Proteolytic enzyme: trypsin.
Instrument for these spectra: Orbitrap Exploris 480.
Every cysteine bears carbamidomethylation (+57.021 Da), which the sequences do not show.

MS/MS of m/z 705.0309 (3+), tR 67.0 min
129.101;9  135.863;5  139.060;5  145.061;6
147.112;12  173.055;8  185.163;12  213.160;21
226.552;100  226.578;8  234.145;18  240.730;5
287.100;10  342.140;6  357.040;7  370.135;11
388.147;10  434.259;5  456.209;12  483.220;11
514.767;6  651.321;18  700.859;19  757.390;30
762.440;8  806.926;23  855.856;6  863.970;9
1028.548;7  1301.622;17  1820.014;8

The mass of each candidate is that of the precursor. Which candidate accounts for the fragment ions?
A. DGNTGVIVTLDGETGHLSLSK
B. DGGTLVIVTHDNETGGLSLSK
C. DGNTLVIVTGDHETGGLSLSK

The answer is DGNTLVIVTGDHETGGLSLSK, option C.

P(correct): 99%
Peak labels:
129.10 y1-H2O
145.06 a2
147.11 y1
173.06 b2
185.16 int(LV-CO)
213.16 int(LV)
234.15 y2
287.10 b3
370.14 b4-H2O
388.15 b4
434.26 y4
483.22 b5-H2O
514.77 y10²⁺
651.32 y13²⁺
700.86 y14²⁺
757.39 y15²⁺
762.44 y8
806.93 y16²⁺
1028.55 y10
1301.62 y13